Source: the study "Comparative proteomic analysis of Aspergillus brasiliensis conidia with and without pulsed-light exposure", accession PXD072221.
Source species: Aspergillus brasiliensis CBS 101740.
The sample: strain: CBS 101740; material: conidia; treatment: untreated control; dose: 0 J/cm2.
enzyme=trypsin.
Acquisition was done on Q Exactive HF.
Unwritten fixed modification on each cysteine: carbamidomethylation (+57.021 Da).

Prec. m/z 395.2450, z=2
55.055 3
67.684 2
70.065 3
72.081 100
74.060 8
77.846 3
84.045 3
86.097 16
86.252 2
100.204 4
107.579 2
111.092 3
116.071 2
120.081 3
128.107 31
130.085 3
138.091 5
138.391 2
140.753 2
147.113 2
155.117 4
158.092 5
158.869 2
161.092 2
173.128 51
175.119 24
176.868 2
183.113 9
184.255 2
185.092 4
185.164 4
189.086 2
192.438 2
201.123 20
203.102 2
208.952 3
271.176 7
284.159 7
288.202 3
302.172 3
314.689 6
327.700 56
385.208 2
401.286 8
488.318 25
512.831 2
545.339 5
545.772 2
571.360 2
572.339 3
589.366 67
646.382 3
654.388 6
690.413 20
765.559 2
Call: VTTSLLR
Chance of being right: 99%
Modified residues: none; Error: -0.2 ppm; Matched intensity: 68%; Source protein: Nephrocystin 3-like N-terminal domain-containing protein (ASPBRDRAFT_211648, A0A1L9U3L0); Location: 1223-1229; Species: Aspergillus brasiliensis
Marked peaks: 72.08 = Imm-V, 74.06 = Imm-T, 86.10 = Imm-L/I, 158.09 = y1-NH3, 161.09 = internal TS-CO, 173.13 = a2, 175.12 = y1, 183.11 = b2-H2O, 185.09 = internal TT-H2O, 189.09 = internal TS, 201.12 = b2, 203.10 = internal TT, 271.18 = y2-NH3, 284.16 = b3-H2O, 288.20 = y2, 302.17 = b3, 401.29 = y3, 488.32 = y4, 571.36 = y5-H2O, 572.34 = y5-NH3, 589.37 = y5, 690.41 = y6